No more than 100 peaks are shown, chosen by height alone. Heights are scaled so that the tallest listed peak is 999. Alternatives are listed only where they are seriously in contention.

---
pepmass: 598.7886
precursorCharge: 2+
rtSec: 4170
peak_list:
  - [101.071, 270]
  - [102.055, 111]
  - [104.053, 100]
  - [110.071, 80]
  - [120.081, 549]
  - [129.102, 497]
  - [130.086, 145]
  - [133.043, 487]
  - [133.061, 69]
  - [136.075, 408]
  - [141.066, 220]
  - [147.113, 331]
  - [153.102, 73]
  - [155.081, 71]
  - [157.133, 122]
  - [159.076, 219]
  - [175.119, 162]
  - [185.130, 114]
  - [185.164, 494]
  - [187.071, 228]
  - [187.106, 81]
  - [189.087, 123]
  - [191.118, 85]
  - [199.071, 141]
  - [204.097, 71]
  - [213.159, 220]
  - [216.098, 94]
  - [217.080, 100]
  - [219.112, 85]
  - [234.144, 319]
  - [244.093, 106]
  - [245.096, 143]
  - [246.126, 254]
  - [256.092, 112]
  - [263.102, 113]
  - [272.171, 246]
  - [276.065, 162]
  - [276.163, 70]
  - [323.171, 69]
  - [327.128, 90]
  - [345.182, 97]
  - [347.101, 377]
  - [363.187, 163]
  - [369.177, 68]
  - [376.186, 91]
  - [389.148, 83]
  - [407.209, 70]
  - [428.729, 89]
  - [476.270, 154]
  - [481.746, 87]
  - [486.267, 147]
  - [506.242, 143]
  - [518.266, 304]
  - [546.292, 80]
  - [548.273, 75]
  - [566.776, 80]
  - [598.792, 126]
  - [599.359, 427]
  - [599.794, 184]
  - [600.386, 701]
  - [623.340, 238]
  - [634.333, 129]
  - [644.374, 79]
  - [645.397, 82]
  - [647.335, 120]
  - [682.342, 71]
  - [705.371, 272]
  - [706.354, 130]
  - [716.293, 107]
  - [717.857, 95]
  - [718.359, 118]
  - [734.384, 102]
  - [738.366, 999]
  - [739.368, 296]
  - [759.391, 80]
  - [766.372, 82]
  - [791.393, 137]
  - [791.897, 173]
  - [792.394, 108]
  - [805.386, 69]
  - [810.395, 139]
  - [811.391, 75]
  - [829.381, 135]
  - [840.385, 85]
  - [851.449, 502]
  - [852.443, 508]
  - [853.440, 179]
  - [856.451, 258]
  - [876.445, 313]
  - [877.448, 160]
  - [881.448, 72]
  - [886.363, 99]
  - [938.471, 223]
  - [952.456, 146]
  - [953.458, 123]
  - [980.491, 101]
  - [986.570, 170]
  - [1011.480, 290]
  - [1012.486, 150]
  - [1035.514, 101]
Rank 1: DTQFANLMTR (99%)
PTMs: none | Formula: C50H81N15O17S | Theoretical neutral mass: 1195.5656 Da | Precursor mass error: -2.4 ppm | Bonds covered: 7 of 9 | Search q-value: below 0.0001 | Precursor neutral mass: 1195.563 Da
Annotated peaks:
101.071 → Imm-Q
104.053 → Imm-M
120.081 → Imm-F
175.119 → y1
189.087 → a2
199.071 → b2-H2O
217.080 → b2
276.163 → y2
327.128 → b3-H2O
407.209 → y3
481.746 → y8-H2O^2+
598.792 → parent^2+
634.333 → y5
705.371 → y6
852.443 → y7
853.440 → y7 iso1
980.491 → y8
Likely co-fragmented peptide: ADC(+57.02)IDFLESK, 2+, precursor 599.28. Ions: y1 147.113, b2 187.071, y2 234.144, b3 347.101, y3 363.187, y4 476.270, y5 623.340, y6 738.366, y7 851.449, y8 1011.480

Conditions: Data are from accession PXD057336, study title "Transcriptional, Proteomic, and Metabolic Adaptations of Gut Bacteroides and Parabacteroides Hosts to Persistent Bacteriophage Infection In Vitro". The sample was digested using trypsin. MS2 spectra: HCD, acquired on Orbitrap Exploris 480.